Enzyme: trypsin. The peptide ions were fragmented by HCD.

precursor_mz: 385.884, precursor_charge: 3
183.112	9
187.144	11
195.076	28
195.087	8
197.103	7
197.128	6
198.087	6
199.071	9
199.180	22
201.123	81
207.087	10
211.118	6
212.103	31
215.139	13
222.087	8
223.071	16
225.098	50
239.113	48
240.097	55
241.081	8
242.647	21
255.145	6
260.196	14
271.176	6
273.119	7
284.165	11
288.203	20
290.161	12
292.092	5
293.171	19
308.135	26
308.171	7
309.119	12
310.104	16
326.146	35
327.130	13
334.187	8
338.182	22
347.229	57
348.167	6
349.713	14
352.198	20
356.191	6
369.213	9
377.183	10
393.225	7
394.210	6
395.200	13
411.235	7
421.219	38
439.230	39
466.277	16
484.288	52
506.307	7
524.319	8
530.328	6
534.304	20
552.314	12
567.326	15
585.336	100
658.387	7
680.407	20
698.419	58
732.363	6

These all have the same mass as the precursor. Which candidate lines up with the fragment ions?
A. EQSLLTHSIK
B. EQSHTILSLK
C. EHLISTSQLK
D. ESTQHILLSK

A, peptide EQSLLTHSIK. Matched b and y fragment ions: 8 for A, 2 for B, 1 for C and 1 for D.

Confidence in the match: 99%
Assigned peaks: 260.20 (y2) | 347.23 (y3) | 484.29 (y4) | 242.65 (y4 2+) | 585.34 (y5) | 293.17 (y5 2+) | 698.42 (y6) | 349.71 (y6 2+) | 466.28 (y4-H2O) | 567.33 (y5-H2O) | 284.17 (y5-H2O 2+) | 680.41 (y6-H2O) | 240.10 (b2-H2O) | 241.08 (b2-NH3) | 327.13 (b3-H2O) | 308.14 (internal-THS-H2O) | 326.15 (internal-THS) | 334.19 (internal-LTH-H2O) | 338.18 (internal-HSI) | 352.20 (internal-LTH) | 439.23 (internal-LTHS)